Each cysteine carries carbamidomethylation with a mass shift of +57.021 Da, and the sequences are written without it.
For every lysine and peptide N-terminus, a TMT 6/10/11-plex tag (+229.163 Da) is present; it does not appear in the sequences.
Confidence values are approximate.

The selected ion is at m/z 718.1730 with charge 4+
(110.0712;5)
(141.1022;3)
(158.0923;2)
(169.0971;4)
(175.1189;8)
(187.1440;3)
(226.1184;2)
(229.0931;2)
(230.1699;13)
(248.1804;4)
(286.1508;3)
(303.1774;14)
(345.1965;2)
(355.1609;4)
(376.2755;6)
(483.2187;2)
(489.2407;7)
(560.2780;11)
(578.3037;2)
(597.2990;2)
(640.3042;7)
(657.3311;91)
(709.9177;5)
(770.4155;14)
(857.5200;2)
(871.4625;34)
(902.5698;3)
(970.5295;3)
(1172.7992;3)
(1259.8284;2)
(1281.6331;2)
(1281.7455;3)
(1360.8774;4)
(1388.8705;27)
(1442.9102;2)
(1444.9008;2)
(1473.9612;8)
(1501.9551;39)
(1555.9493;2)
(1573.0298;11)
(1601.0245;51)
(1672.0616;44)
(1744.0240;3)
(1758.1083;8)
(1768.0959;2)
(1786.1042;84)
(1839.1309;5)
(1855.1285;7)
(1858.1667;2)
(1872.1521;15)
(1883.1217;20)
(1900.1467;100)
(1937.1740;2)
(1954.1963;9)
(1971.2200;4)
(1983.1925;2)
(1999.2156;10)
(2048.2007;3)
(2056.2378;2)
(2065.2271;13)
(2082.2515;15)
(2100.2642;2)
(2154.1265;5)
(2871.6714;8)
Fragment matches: 175.1189 (y1), 303.1774 (y2), 489.2407 (y4), 560.2780 (y5), 657.3311 (y6), 770.4155 (y7), 871.4625 (y8), 970.5295 (y9), 345.1965 (b1), 1172.7992 (b4), 1259.8284 (b5), 1388.8705 (b6), 1501.9551 (b7), 1601.0245 (b8), 1672.0616 (b9), 1786.1042 (b10), 1900.1467 (b11), 1999.2156 (b12), 2100.2642 (b13), 158.0923 (y1-17), 286.1508 (y2-17), 640.3042 (y6-17), 1768.0959 (b10-18), 1883.1217 (b11-17), 2082.2515 (b13-18), 1360.8774 (a6), 1473.9612 (a7), 1573.0298 (a8), 1758.1083 (a10), 1872.1521 (a11), 1971.2200 (a12), 141.1022 (int PA-28), 169.0971 (int PA), 226.1184 (int PAG), 229.0931 (int NN), 355.1609 (int PAGE), 483.2187 (int PAGEQ), 230.1699 (whole tag)
Peptide call: DKLKSELVANNVTLPAGEQR (99%)
Mods: only the fixed ones; Theoretical neutral mass: 2868.6641 Da; Matched intensity: 87%; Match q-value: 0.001; From protein: Lamina-associated polypeptide 2, isoform alpha (TMPO, P42166); Location: 14-33; Protein's organism: Homo sapiens

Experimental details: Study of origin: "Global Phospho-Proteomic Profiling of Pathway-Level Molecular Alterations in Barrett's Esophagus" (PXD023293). The sample was sourced from Homo sapiens. The sample: material: esophageal biopsy; multiplexed: Barrett's esophagus, paired adjacent normal and non-Barrett's control biopsies. The digesting enzyme was trypsin. The experiment used Q Exactive HF-X as its mass spectrometer. Fragment m/z values are singly charged equivalents where a charge could be assigned, and as recorded otherwise.